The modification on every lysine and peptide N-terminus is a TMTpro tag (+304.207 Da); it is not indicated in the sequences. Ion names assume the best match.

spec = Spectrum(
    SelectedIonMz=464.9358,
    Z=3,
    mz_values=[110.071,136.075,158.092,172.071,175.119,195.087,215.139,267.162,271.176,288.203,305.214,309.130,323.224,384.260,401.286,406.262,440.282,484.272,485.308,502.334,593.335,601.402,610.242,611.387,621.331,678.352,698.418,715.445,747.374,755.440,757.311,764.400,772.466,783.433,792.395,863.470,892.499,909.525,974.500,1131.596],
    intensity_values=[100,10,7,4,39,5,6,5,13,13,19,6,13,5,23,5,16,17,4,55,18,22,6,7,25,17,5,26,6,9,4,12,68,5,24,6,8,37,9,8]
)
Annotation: none made
Peptide call: none found

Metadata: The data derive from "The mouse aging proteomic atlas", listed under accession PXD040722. Sample species: Mus musculus. Experimental condition: strain: C57BL/6J; genotype: wild type; mixed in run: ages 6, 15, 24 and 30 months. Proteins were digested with trypsin. Acquired on Orbitrap Fusion Lumos.